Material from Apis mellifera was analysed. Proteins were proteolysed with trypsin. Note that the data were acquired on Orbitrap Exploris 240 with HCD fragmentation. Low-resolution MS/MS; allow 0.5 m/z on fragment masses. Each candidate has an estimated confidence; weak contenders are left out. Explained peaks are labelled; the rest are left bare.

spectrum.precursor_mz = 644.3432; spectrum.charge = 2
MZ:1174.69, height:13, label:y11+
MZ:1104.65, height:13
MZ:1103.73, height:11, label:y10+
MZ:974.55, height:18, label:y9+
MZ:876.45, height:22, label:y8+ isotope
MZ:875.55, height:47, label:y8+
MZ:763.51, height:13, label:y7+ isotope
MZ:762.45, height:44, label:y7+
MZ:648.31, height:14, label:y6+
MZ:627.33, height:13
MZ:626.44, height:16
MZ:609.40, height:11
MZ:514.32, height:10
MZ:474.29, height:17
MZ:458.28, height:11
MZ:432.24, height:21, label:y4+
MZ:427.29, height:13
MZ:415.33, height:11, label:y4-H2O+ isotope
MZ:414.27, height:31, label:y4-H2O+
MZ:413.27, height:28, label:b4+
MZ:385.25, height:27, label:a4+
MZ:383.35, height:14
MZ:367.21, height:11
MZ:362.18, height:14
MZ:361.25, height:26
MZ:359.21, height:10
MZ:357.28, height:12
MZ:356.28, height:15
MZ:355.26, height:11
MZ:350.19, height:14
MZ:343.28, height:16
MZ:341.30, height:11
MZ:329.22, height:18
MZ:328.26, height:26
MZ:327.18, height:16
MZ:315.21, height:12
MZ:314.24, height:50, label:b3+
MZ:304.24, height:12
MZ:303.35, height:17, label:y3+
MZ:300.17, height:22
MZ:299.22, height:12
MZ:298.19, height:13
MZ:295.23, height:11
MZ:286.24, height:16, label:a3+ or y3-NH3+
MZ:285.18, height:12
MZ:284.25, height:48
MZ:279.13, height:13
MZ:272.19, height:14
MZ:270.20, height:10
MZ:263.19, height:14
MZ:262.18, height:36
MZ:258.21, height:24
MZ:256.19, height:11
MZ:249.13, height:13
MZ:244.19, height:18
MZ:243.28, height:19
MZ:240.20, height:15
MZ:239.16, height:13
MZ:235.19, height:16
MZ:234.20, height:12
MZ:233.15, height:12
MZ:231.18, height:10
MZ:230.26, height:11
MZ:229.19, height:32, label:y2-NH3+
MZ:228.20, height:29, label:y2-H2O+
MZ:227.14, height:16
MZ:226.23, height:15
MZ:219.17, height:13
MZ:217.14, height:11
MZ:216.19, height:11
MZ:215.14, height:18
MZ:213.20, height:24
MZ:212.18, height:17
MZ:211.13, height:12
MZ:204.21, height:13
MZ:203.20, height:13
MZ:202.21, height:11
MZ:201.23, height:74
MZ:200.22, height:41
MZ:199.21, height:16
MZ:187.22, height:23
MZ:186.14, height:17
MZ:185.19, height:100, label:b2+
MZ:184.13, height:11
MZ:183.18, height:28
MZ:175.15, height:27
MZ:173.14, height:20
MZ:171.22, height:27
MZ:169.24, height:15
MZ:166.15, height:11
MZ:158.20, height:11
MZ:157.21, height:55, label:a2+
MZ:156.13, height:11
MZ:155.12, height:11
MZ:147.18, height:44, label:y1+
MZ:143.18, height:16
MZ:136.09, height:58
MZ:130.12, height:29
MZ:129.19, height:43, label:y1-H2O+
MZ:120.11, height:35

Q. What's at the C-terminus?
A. Lysine [K].

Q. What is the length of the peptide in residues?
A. It contains 12 residues.

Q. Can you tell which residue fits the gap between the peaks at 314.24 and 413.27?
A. A difference of 99.03 is observed; it matches valine (V), residue mass 99.07.

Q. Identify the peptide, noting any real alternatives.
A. LAEVLNSEEGVK
Conf.: very strong, 99%